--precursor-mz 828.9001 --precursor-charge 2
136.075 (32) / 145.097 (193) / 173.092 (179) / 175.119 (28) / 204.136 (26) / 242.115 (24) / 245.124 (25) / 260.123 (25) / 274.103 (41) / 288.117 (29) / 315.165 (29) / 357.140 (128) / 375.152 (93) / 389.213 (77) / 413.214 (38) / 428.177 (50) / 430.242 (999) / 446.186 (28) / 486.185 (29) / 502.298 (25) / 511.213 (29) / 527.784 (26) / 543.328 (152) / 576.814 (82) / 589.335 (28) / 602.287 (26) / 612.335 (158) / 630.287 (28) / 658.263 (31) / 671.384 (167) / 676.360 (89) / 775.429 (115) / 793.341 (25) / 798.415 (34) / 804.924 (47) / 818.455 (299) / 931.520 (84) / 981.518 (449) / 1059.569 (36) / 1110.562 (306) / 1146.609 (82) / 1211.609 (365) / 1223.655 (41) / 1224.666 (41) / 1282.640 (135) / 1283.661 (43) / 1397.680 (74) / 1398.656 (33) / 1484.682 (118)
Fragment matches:
- 175.12: y1 +R
- 430.24: y4 +PTG
- 543.33: y5 +I
- 671.38: y6 +Q
- 818.46: y7 +F
- 981.52: y8 +Y
- 1110.56: y9 +E
- 1211.61: y10 +T
- 1282.64: y11 +A
- 1397.68: y12 +D
- 173.09: b2 +TA
- 260.12: b3 +S
- 375.15: b4 +D
- 446.19: b5 +A
- 413.21: y4-NH3
- 242.12: b3-H2O
- 357.14: b4-H2O
- 428.18: b5-H2O
- 658.26: b7-H2O
- 145.10: a2
- 274.10: int(ASD)
- 288.12: int(DAT)
- 136.08: imm(Y)
Rank 1: TASDATEYFQIPTGR
Reliability: 99%
Mods: none
Molecular formula: C72H109N19O26
Monoisotopic mass: 1655.7791 Da
Error: +3.9 ppm
Matched intensity: 74%
Bonds covered: 11 of 14
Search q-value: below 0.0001
Measured neutral mass: 1655.786 Da
Residues the ladder does not order: T1-A2, P12-G14
Looks chimeric with: YTDHLGRPIVAISGAGVVSSLGQGK [z=3] - y2 204.14, y4 389.21, y5 502.30, y6 589.34, b5 630.29, y7 676.36, y8 775.43, y10 931.52, y13 1146.61, b11 1223.66

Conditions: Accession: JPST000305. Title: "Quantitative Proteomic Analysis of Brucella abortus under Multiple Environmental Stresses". Origin (species): Brucella abortus. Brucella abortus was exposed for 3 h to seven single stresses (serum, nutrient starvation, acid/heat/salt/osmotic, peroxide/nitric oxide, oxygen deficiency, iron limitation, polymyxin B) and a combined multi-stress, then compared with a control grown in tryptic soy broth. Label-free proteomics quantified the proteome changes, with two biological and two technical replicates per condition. Recorded for this sample: strain: 104-M; material: cells. The peptides come from proteins digested with trypsin. The instrument in this experiment was Q Exactive.